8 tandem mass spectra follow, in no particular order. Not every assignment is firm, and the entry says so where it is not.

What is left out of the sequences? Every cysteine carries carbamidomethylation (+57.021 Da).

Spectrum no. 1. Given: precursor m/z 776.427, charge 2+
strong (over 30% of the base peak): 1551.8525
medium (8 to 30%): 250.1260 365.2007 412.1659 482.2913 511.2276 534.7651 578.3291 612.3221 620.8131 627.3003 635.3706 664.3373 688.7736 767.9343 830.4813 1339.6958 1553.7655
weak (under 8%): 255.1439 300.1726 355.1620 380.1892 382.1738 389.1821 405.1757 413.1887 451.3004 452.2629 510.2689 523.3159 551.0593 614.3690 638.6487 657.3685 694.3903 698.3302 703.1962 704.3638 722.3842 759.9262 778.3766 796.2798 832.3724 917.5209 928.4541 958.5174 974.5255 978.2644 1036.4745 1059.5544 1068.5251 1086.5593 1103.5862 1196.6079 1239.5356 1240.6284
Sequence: LVVHEGSPVTSISAR
Probability: 90%
Mods: none; Monoisotopic mass: 1550.8417 Da; Explained intensity: 40%; Bonds covered: 4 of 14; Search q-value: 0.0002; Protein's organism: Homo sapiens; Order not fixed by the main ion series: L1-V2, H4-E5, G6-S7, P8-R15
Peak labels:
| m/z | ion |
|---|---|
| 578.33 | b5 |
| 620.81 | y12²⁺ |
| 694.39 | a7 |
| 722.38 | b7 |
| 830.48 | y8 |
| 974.53 | y10 |
| 1240.63 | y12 |
| 1339.70 | y13 |
| 1551.85 | parent |

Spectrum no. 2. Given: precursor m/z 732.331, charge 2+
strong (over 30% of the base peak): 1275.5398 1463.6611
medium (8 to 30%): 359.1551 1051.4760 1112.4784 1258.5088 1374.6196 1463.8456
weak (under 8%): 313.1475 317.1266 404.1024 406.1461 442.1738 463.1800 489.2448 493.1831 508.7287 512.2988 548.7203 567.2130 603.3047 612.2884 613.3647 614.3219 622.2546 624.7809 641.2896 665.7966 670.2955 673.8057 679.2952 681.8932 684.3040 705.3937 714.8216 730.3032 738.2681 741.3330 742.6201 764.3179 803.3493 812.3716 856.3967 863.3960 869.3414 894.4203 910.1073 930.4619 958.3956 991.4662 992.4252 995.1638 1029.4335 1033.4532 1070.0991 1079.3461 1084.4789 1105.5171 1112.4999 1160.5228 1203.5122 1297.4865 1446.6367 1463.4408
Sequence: DKDNPNQYHYVA
Probability: 99%
Mods: none; Monoisotopic mass: 1462.6477 Da; Explained intensity: 58%; Bonds covered: 8 of 11; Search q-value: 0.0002; Protein's organism: Homo sapiens; Order not fixed by the main ion series: D1-D3, Q7-Y8
Peak labels:
| m/z | ion |
|---|---|
| 359.16 | b3 |
| 489.24 | y4 |
| 679.30 | b11-NH3²⁺ |
| 684.30 | b6 |
| 803.35 | int PNQYHY |
| 894.42 | y7 |
| 958.40 | b8-NH3 |
| 991.47 | y8 |
| 1084.48 | a9 |
| 1105.52 | y9 |
| 1112.48 | b9 |
| 1203.51 | y10-NH3 |
| 1258.51 | b10-NH3 |
| 1275.54 | b10 |
| 1374.62 | b11 |
| 1463.66 | parent |

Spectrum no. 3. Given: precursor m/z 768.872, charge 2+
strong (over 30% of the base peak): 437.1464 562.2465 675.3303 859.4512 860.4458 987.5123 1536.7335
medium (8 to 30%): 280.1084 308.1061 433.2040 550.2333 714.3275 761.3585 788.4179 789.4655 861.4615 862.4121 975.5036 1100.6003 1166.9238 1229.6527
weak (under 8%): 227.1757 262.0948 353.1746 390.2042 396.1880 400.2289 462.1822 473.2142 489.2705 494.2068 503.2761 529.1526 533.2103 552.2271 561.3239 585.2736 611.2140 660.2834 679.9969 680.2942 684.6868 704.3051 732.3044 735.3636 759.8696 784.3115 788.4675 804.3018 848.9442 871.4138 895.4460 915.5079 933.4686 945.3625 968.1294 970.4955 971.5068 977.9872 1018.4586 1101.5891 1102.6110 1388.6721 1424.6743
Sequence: CFELQALLEEER
Probability: 99%
Mods: only the fixed ones; Monoisotopic mass: 1535.7290 Da; Explained intensity: 62%; Bonds covered: 8 of 11; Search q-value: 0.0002; Protein's organism: Homo sapiens; Order not fixed by the main ion series: C1-F2, E10-R12
Peak labels:
| m/z | ion |
|---|---|
| 227.18 | int LL |
| 280.11 | a2 |
| 308.11 | b2 |
| 390.20 | int FEL |
| 433.20 | y3 |
| 437.15 | b3 |
| 550.23 | b4 |
| 562.25 | y4 |
| 660.28 | b5-H2O |
| 675.33 | y5 |
| 732.30 | b6-NH3 |
| 759.87 | parent-H2O²⁺ |
| 788.42 | y6 |
| 859.45 | y7 |
| 862.41 | b7 |
| 975.50 | b8 |
| 987.51 | y8 |
| 1100.60 | y9 |
| 1536.73 | parent |

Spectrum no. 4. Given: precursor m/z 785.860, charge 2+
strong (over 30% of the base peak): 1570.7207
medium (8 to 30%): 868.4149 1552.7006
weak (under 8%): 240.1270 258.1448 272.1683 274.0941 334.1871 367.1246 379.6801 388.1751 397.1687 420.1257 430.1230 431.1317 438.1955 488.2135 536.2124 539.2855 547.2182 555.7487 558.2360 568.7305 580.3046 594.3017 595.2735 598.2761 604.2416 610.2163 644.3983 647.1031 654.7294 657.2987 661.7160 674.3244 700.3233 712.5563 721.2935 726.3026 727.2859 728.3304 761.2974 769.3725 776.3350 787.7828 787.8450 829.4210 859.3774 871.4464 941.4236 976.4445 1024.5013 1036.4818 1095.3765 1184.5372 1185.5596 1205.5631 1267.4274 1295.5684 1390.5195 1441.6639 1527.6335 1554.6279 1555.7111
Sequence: EKECGVTATFDASR
Probability: 90%
Mods: only the fixed ones; Monoisotopic mass: 1569.7093 Da; Explained intensity: 55%; Bonds covered: 8 of 13; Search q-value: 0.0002; Protein's organism: Homo sapiens; Order not fixed by the main ion series: T7-A8, F10-R14
Peak labels:
| m/z | ion |
|---|---|
| 258.14 | b2 |
| 438.20 | b8²⁺ |
| 547.22 | b4 |
| 595.27 | y5 |
| 604.24 | b5 |
| 657.30 | y12²⁺ |
| 868.41 | y8 |
| 976.44 | b9 |
| 1024.50 | y10 |
| 1184.54 | y11 |
| 1295.57 | y12-H2O |
| 1441.66 | y13 |
| 1570.72 | parent |

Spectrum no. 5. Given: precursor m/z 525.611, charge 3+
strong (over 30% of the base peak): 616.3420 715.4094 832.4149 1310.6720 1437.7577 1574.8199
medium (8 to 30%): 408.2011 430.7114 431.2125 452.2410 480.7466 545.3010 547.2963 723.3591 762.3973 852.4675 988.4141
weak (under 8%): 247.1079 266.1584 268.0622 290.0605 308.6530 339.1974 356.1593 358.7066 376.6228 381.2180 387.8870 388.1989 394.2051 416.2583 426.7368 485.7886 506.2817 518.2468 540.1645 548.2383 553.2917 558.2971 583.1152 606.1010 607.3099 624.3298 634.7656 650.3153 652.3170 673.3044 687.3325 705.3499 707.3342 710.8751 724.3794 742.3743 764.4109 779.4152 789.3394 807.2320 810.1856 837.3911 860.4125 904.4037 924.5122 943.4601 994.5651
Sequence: unassigned

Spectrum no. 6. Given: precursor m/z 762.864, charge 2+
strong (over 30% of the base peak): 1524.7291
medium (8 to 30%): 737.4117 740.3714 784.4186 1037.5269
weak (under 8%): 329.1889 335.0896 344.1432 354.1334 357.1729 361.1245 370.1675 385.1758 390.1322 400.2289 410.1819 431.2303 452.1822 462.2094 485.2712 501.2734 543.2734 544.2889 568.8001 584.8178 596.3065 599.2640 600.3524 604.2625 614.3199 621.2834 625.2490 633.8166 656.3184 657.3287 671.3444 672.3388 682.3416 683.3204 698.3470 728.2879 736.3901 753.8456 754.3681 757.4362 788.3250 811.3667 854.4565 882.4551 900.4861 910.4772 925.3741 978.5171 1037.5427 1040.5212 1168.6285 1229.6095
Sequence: SGDEVHYHVTAGPR
Probability: 99%
Mods: none; Monoisotopic mass: 1523.7117 Da; Explained intensity: 22%; Bonds covered: 8 of 13; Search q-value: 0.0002; Protein's organism: Homo sapiens; Order not fixed by the main ion series: S1-E4, G12-R14
Peak labels:
| m/z | ion |
|---|---|
| 329.19 | y3 |
| 344.14 | int DEV |
| 400.23 | y4 |
| 501.27 | y5 |
| 568.80 | y10²⁺ |
| 600.35 | y6 |
| 625.25 | b6 |
| 737.41 | y7 |
| 753.85 | parent-H2O²⁺ |
| 788.33 | b7 |
| 882.46 | y8-H2O |
| 900.49 | y8 |
| 925.37 | b8 |
| 1037.53 | y9 |

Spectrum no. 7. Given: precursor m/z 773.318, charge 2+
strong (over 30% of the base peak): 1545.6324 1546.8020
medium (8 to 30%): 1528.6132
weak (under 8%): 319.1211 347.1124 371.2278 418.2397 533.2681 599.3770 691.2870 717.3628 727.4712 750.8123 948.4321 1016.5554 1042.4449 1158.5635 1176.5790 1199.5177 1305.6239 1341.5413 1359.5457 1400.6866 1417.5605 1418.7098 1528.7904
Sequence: WCGTTEDYDRDK
Probability: 90%
Mods: only the fixed ones; Monoisotopic mass: 1544.6202 Da; Explained intensity: 25%; Bonds covered: 4 of 11; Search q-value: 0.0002; Protein's organism: Homo sapiens; Order not fixed by the main ion series: G3-Y8, R10-K12
Peak labels:
| m/z | ion |
|---|---|
| 319.12 | a2 |
| 347.11 | b2 |
| 418.24 | y3 |
| 533.27 | y4 |
| 1199.52 | y10 |
| 1341.54 | y11-H2O |
| 1359.55 | y11 |
| 1545.63 | parent |

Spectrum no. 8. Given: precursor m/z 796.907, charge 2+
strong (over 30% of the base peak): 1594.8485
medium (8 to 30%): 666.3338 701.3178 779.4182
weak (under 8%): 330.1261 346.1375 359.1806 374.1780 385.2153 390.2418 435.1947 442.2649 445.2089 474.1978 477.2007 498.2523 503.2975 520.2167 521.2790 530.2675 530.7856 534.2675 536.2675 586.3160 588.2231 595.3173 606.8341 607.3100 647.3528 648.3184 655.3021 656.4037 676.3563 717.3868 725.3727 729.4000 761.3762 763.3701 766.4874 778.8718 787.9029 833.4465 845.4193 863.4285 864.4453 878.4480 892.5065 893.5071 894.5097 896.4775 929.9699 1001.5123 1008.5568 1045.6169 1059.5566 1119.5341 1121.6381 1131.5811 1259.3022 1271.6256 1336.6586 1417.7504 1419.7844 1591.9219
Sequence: (-17.03)-QFDVDILISGHTHK
Probability: 90%
Mods: cyclisation to pyroglutamate on the N-terminus; Monoisotopic mass: 1591.7995 Da; Explained intensity: 22%; Bonds covered: 5 of 13; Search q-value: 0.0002; Protein's organism: Homo sapiens; Order not fixed by the main ion series: Q1-D5, S9-H11, T12-K14
Peak labels:
| m/z | ion |
|---|---|
| 346.14 | a3 |
| 385.22 | y3 |
| 503.30 | y9²⁺ |
| 588.22 | b5 |
| 648.32 | y6-H2O |
| 666.33 | y6 |
| 701.32 | b6 |
| 779.42 | y7 |
| 787.90 | parent-H2O²⁺ |
| 892.51 | y8 |
| 893.51 | y8 M+1 |
| 894.51 | y8 M+2 |

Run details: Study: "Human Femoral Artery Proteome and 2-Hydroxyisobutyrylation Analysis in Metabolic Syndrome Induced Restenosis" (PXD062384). The sample originates from Homo sapiens. Proteolytic enzyme: trypsin. Run on timsTOF Pro. The peak lists were processed by MaxQuant, which moves fragments of known charge to their 1+ m/z.